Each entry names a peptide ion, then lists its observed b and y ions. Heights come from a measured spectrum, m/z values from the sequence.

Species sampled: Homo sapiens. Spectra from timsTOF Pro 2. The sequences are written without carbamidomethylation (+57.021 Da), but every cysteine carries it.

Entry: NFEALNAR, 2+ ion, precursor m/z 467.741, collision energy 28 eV
246.156	11	y2+
262.119	12	b2+
360.199	9	y3+
391.161	8	b3+
473.283	25	y4+
544.320	48	y5+
575.282	9	b5+
673.363	100	y6+
820.431	21	y7+

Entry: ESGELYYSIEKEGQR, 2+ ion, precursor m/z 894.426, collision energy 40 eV
489.242	87	y4+
516.230	100	b5+
617.337	30	y5+
679.293	69	b6+
746.379	75	y6+
842.357	39	b7+
859.463	79	y7+
946.495	56	y8+
1042.473	37	b9+
1109.559	66	y9+
1272.622	58	y10+

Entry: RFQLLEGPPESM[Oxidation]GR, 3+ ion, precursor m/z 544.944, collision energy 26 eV
273.163	29	b4++
379.176	17	y3+
394.227	59	b6++
395.182	57	y7++
422.737	39	b7++
423.692	67	y8++
432.235	42	b3+
466.208	57	y4+
471.264	39	b8++
488.214	59	y9++
519.790	40	b9++
544.756	33	y10++
545.319	43	b4+
595.250	27	y5+
658.404	28	b5+
692.303	100	y6+
787.446	32	b6+
789.356	24	y7+
844.468	71	b7+
846.377	39	y8+
941.520	24	b8+
975.420	20	y9+

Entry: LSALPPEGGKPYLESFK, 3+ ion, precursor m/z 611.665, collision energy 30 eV
201.123	25	b2+
272.160	27	b3+
381.213	10	y3+
385.245	23	b4+
482.297	7	b5+
506.279	15	y8++
510.256	21	y4+
563.301	20	y10++
623.340	3	y5+
676.348	43	y12++
724.875	100	y13++
726.890	16	b14++
765.414	10	b8+
770.406	9	b15++
781.417	30	y14++
786.403	11	y6+
816.935	42	y15++
860.451	33	y16++
883.456	3	y7+
1068.572	7	y9+
1125.594	14	y10+
1254.636	11	y11+
1351.689	9	y12+

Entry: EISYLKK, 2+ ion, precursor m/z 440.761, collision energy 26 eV
275.208	29	y2+
388.292	100	y3+
551.355	29	y4+
638.387	85	y5+
734.408	30	b6+
751.471	56	y6+

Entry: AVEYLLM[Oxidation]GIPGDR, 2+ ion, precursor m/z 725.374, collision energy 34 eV
347.167	10	y3+
444.220	100	y4+
463.219	20	b4+
557.304	10	y5+
576.303	23	b5+
614.326	49	y6+
689.387	17	b6+
761.361	16	y7+
836.422	17	b7+
874.445	50	y8+
893.444	21	b8+
987.529	17	y9+
1006.528	18	b9+
1103.581	8	b10+
1150.593	2	y10+
1279.635	8	y11+

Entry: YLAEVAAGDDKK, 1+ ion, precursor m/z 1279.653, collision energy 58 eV
390.235	43	y3+
477.234	95	b4+
562.283	30	y5+
576.303	47	b5+
633.320	39	y6+
704.357	73	y7+
718.377	58	b7+
775.398	25	b8+
803.426	60	y8+
890.425	100	b9+
932.468	56	y9+
1003.505	46	y10+
1005.452	49	b10+
1133.547	9	b11+